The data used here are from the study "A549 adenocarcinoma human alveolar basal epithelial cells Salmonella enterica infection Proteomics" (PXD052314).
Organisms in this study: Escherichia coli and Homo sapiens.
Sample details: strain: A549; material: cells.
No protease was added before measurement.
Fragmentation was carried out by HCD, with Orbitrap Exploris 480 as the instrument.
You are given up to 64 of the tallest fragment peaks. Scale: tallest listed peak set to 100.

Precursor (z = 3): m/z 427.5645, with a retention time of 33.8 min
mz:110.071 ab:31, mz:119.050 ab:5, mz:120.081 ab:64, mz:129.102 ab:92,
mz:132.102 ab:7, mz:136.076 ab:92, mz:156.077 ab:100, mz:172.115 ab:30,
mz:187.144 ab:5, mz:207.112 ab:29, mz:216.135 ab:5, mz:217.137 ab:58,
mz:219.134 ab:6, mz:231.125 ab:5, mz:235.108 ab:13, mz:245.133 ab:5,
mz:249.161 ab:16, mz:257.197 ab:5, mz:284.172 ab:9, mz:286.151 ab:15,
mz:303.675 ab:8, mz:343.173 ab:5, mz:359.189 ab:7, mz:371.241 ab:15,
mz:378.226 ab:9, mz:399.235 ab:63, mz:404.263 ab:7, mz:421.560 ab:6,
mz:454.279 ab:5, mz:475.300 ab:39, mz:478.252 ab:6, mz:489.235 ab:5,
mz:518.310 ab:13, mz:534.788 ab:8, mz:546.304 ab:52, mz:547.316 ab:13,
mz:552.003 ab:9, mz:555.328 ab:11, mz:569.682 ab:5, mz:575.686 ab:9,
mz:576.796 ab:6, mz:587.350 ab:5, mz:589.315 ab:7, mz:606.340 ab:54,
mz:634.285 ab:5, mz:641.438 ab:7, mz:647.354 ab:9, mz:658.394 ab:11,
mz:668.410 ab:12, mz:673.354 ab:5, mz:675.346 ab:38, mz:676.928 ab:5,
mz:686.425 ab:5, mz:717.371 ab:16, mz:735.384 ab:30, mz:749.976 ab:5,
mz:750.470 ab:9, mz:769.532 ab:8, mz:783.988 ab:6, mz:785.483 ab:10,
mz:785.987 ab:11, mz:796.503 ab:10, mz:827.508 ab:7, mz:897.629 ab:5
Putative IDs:
- RELFEMARTK (prob. 99%)
Calculated mass: 1279.6707 Da | Error: +0.8 ppm | Share of listed intensity explained: 46% | Bonds covered: 6 of 9 | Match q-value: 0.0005 | Source protein: 26S proteasome regulatory subunit 7 (PSMC2, P35998) | Location: 258-267 | Taxon: Homo sapiens | Neutral mass: 1279.672 Da
Ions assigned:
404.263	y3
475.300	y4
606.340	y5
303.675	y5^2+
735.384	y6
286.151	b2
399.235	b3
546.304	b4
675.346	b5
129.102	y1-18
589.315	y5-17
717.371	y6-18
359.189	y6-18^2+
371.241	a3
518.310	a4
647.354	a5
421.560	p-18^3+
120.081	immonium F